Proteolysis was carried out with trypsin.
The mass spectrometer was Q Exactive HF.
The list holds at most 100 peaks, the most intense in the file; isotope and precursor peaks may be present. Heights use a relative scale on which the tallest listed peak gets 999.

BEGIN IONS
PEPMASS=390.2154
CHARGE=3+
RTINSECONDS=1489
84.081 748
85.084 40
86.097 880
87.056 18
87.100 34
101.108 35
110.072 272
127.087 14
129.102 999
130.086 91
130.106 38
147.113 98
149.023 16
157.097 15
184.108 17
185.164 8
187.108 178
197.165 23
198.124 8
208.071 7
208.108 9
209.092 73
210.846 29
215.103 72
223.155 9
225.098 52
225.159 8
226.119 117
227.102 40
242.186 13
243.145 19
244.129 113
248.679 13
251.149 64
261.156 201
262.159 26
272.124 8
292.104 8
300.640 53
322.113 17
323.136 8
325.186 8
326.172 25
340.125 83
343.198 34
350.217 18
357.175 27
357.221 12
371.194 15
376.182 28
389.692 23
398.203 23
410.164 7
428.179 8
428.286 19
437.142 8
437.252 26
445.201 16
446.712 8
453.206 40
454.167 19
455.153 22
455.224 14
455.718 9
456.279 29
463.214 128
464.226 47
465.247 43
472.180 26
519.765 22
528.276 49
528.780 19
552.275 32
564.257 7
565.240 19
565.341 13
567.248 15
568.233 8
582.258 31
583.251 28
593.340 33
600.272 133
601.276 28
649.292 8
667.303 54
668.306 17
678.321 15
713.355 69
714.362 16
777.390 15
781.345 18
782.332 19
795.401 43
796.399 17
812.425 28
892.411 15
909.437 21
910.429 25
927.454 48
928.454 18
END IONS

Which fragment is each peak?
84.081  imm(K-NH3)
85.084  imm(K-NH3) isotope
86.097  imm(L/I)
87.056  imm(N)
87.100  imm(L/I) isotope
101.108  imm(K)
110.072  imm(H)
129.102  y1-H2O
130.086  y1-NH3
130.106  y1-H2O isotope
147.113  y1
187.108  internal DV-CO
215.103  internal DV
223.155  internal LH-CO
225.098  internal HS
225.159  b2-NH3
242.186  b2
243.145  y2-H2O
244.129  y2-NH3
251.149  internal LH
261.156  y2
262.159  y2 isotope
300.640  y5²⁺
322.113  internal HSD-H2O
340.125  internal HSD
343.198  internal KDV
350.217  internal VLH
376.182  y3
398.203  y7-NH3²⁺
428.286  a4
437.252  internal VLHS
445.201  y4-H2O
453.206  internal LHSD
454.167  internal HSDN
455.224  y8-H2O²⁺
455.718  y8-NH3²⁺
456.279  b4
463.214  y4
464.226  y8²⁺
465.247  internal DVLH
519.765  y9-NH3²⁺
528.276  y9²⁺
528.780  y9²⁺ isotope
582.258  y5-H2O
583.251  y5-NH3
600.272  y5
601.276  y5 isotope
713.355  y6
714.362  y6 isotope
795.401  y7-NH3
796.399  y7-NH3 isotope
812.425  y7
909.437  y8-H2O
910.429  y8-NH3
927.454  y8
928.454  y8 isotope

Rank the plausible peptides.
IKDVLHSDNK [very strong, 99%]

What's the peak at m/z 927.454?
m/z 927.454 corresponds to y8, i.e. the last 8 residues (DVLHSDNK), charge 1+.

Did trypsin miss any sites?
After K2; 1 in total.

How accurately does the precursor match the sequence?
The deviation from the calculated m/z of 390.2155 is -0.4 ppm.